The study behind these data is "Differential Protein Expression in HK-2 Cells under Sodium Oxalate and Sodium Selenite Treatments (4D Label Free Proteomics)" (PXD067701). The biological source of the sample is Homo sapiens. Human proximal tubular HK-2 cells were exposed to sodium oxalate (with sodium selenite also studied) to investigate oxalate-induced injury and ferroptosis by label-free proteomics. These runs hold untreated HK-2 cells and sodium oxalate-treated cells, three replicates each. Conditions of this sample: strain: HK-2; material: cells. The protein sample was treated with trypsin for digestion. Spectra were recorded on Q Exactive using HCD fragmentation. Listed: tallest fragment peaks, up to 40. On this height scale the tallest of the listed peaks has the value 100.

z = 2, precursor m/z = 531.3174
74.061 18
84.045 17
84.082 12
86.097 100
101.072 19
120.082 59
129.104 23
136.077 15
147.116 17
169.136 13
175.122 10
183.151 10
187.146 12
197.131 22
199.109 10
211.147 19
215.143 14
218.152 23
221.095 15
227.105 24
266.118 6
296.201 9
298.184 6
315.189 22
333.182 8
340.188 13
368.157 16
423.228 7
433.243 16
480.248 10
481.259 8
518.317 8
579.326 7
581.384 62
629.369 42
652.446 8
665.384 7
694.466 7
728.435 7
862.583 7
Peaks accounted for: 86.097: Imm-L/I, 120.082: Imm-F, 136.077: Imm-Y, 175.122: y1+, 221.095: b2+, 368.157: b3+, 481.259: b4+, 581.384: y5+, 694.466: y6+
Interpretation: YGFLPVPLR (confidence 95%)
Mods: none; Elemental formula: C53H80N12O11; Precursor mass error: +12.5 ppm; Explained intensity: 40%; Cleavages seen: 4 of 8; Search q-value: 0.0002; Source protein: Procollagen galactosyltransferase 1 (COLGALT1, Q8NBJ5); Position in protein: 288-296; Observed mass: 1060.620 Da; Residues the ladder does not order: Y1-G2, P5-L8